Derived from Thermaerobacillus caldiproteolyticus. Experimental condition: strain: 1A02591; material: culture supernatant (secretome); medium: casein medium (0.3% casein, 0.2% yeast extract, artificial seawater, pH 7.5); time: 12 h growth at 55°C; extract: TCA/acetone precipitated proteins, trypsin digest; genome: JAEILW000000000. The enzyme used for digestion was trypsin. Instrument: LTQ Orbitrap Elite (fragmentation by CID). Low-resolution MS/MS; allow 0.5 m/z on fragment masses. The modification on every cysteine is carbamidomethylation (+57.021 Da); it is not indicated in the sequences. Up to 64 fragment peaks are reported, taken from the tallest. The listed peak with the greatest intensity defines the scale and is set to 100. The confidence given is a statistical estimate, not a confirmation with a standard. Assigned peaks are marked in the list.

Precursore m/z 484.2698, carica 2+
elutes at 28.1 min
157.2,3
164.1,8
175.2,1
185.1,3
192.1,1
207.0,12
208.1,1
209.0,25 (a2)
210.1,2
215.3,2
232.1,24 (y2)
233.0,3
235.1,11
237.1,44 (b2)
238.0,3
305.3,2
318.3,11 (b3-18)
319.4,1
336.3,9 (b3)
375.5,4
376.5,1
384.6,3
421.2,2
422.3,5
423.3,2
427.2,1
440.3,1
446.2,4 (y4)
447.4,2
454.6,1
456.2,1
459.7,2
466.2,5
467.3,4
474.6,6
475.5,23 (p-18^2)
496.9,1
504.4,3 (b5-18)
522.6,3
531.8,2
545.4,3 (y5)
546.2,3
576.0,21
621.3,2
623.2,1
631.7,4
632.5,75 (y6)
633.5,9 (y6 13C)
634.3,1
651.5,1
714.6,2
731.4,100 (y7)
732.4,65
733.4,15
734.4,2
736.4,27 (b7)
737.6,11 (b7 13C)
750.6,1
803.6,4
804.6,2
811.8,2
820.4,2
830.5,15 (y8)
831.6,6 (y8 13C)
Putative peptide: HVVSVVN(+0.98)GR, 0.99
Monoisotopic mass: 966.5247 Da | Backbone bonds with an ion: 6 of 8 | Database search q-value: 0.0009